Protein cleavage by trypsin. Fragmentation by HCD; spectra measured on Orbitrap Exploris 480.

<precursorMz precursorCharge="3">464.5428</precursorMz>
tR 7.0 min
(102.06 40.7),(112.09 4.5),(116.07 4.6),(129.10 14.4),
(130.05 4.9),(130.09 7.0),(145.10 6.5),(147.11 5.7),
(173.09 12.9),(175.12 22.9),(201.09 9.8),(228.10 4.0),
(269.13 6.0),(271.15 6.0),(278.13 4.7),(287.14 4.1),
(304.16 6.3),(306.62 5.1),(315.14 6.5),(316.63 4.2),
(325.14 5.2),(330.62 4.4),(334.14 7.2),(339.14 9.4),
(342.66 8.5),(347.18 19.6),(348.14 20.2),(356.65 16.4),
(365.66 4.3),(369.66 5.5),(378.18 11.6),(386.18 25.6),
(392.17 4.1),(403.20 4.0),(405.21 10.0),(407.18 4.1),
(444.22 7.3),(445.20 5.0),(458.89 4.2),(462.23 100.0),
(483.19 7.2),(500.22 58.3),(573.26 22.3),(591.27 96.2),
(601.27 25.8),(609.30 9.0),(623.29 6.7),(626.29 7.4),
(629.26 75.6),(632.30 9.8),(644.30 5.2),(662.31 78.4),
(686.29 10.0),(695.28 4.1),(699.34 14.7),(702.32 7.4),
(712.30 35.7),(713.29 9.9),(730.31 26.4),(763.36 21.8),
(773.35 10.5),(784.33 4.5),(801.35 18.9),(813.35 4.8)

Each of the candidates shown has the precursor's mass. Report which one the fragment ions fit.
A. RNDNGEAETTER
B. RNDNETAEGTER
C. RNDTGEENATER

B, sequence RNDNETAEGTER. How many b and y ions does each candidate match? 7 for A, 15 for B and 5 for C.

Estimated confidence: secure
Fragment ions: y1 175.12 | y2 304.16 | y3 405.21 | y4 462.23 | y5 591.27 | y6 662.31 | y7 763.36 | b2 271.15 | b3 386.18 | b4 500.22 | b5 629.26 | b5(2+) 315.14 | b6 730.31 | b6(2+) 365.66 | b7 801.35 | y2-NH3 287.14 | y4-H2O 444.22 | y4-NH3 445.20 | y5-H2O 573.26 | y6-H2O 644.30 | b4-NH3 483.19 | b5-NH3(2+) 306.62 | b6-H2O 712.30 | b6-H2O(2+) 356.65 | b7-NH3 784.33 | b7-H2O(2+) 392.17 | a5 601.27 | a6 702.32 | a7 773.35 | TA-CO internal 145.10 | TA internal 173.09 | AE internal 201.09 | imm(E) 102.06 | imm(R-NH3) 112.09